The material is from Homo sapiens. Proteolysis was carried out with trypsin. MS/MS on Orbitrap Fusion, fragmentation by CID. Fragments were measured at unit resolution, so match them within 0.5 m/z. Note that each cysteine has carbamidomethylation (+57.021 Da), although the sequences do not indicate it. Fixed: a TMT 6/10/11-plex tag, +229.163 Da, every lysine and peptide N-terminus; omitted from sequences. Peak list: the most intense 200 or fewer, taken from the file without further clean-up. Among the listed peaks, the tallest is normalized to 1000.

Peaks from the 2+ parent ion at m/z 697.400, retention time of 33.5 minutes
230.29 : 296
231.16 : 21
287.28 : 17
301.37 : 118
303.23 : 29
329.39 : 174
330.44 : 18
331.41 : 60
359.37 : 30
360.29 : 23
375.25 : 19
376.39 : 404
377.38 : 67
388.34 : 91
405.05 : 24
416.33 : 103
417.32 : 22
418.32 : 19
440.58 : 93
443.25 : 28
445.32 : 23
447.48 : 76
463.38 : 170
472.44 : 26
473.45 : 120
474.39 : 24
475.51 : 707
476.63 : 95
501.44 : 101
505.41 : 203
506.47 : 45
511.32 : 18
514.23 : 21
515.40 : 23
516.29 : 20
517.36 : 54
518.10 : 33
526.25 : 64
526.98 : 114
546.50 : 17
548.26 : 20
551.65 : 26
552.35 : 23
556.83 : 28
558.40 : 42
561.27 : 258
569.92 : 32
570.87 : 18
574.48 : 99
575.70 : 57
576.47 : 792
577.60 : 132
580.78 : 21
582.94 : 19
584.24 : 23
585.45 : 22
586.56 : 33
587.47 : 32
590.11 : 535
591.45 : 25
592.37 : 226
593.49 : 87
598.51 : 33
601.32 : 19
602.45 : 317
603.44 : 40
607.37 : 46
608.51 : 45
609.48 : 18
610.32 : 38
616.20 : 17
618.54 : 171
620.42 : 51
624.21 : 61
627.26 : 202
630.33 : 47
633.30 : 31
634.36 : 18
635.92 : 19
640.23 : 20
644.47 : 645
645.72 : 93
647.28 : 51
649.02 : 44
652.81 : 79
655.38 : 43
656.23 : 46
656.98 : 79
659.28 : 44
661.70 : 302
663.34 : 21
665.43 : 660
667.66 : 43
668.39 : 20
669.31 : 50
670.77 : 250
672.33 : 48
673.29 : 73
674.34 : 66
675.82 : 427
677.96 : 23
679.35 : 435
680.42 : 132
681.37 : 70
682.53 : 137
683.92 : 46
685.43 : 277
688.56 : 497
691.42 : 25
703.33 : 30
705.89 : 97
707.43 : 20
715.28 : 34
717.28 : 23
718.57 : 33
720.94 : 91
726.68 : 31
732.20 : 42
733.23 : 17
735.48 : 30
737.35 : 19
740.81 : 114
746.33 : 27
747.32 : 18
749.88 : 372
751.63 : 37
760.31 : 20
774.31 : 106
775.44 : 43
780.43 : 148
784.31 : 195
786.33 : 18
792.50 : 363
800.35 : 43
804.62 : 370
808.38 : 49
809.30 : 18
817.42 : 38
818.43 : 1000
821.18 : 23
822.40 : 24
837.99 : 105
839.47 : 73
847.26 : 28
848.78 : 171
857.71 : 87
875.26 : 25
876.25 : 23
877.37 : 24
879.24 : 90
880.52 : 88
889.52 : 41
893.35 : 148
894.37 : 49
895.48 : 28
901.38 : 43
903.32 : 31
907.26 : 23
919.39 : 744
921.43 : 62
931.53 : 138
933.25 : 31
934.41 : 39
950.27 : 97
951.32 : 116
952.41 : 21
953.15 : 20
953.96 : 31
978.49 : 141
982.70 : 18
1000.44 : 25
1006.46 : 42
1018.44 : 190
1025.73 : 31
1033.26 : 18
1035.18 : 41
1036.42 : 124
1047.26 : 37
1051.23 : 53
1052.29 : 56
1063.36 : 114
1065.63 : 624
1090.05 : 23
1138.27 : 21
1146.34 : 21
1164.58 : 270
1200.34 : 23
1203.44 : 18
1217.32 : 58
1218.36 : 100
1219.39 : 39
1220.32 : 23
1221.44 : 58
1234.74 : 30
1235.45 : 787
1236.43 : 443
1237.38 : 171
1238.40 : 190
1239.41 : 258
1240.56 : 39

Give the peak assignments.
* 376.39 = y1 +K
* 475.51 = y2 +V
* 792.50 = y5 +SDD
* 893.35 = y6 +T
* 331.41 = b1 +T
* 388.34 = b2 +G
* 501.44 = b3 +L
* 602.45 = b4 +T
* 804.62 = b6 +SD
* 919.39 = b7 +D
* 1018.44 = b8 +V
* 473.45 = a3
* 688.56 = p-H2O²⁺
* 377.38 = y1 M+1
* 476.63 = y2 M+1
* 603.44 = b4 M+1
* 894.37 = y6 M+1

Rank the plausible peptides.
TGLTSDDVK
Confidence in the match: 95%
Runners-up: none

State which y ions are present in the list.
y1, y2, y5 and y6.